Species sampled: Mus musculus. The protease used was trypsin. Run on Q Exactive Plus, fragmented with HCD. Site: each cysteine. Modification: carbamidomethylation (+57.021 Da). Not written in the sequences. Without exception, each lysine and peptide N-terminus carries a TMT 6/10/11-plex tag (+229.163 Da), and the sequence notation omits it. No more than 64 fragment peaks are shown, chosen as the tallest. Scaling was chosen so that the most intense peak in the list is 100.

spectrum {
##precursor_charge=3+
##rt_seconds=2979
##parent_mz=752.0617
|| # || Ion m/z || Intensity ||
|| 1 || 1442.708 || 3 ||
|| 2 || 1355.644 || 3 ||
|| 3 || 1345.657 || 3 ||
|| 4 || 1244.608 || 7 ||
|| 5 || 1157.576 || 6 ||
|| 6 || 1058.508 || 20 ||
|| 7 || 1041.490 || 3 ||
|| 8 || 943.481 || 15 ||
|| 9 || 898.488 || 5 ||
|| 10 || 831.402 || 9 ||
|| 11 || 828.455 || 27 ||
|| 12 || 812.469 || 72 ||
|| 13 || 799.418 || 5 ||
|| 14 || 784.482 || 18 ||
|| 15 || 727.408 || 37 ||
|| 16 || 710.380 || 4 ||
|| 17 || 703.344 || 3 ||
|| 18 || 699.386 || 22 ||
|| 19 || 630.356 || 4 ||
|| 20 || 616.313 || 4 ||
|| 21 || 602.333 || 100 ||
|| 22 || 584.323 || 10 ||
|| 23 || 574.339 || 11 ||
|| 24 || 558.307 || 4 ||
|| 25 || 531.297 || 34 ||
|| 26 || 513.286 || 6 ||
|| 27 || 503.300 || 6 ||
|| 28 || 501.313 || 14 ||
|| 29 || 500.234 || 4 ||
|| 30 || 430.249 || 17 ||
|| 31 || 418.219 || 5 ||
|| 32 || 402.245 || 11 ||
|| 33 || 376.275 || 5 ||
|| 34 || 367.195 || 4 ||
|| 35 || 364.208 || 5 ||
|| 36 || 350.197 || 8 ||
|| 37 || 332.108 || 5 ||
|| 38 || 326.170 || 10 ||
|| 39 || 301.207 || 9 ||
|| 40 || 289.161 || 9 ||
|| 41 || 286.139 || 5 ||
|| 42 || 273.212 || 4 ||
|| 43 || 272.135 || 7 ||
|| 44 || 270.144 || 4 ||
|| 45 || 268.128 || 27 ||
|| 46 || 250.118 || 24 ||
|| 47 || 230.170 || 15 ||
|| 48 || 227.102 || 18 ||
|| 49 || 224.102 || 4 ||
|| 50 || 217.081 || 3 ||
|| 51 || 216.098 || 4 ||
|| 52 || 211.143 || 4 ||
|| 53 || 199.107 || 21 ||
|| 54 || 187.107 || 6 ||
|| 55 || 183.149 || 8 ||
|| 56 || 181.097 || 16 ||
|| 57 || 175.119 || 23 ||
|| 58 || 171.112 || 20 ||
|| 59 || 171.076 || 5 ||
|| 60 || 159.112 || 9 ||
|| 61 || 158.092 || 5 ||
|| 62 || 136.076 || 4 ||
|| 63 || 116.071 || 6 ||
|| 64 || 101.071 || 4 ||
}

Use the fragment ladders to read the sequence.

Precursor: m/z 752.0617; charge: 3+; neutral mass: 2253.163 Da.

The y ladder begins at 19.018 (water plus a proton) and is read from the C-terminus:
y1 175.119: +156.101 = R
y2 289.161: +114.042 = N
y3 402.245: +113.084 = L/I
y4 501.313: +99.068 = V
y5 630.356: +129.043 = E
y6 727.408: +97.052 = P
y7 828.455: +101.047 = T
y8 943.481: +115.026 = D
y9 1058.508: +115.027 = D
y10 1157.576: +99.068 = V
y11 1244.608: +87.032 = S
y12 1345.657: +101.049 = T
y13 1442.708: +97.051 = P
How far from the last y ion to MH+? 811.46 = an unassigned stretch

b series from the N-terminal end, starting value H+ (1.007):
b1 301.207: +300.200 = A with the terminal +229.16
b2 430.249: +129.042 = E
b3 531.297: +101.048 = T
b4 602.333: +71.036 = A
b5 699.386: +97.053 = P
b6 812.469: +113.083 = L/I

matched_peptide = AETAPLPTSVDDTPEVLNR; calculated_mass = 2253.169 Da. The steps do not tell L from I, so the letters chosen there are not shown by the ladders.

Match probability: 99%
Annotated peaks:
- y1-NH3, 158.092
- internal SV-CO, 159.112
- internal PT-CO, 171.112
- y1, 175.119
- internal PT-H2O, 181.097
- internal PL-CO, 183.149
- internal SV, 187.107
- internal PT, 199.107
- internal PL, 211.143
- internal DT, 217.081
- internal PE, 227.102
- tag ion, 230.170
- internal PTS-H2O, 268.128
- internal TAP, 270.144
- y2-NH3, 272.135
- a1, 273.212
- internal PTS, 286.139
- y2, 289.161
- b1, 301.207
- internal PEV, 326.170
- internal DDT, 332.108
- y6^2, 364.208
- y3, 402.245
- b2, 430.249
- internal PTSVD, 500.234
- y4, 501.313
- a3, 503.300
- b3-H2O, 513.286
- b3, 531.297
- a4, 574.339
- b4-H2O, 584.323
- b4, 602.333
- y5, 630.356
- b5, 699.386
- y6-NH3, 710.380
- y6, 727.408
- b6, 812.469
- y7, 828.455
- y8, 943.481
- y9-NH3, 1041.490
- y9, 1058.508
- y10, 1157.576
- y11, 1244.608
- y12, 1345.657
- y13, 1442.708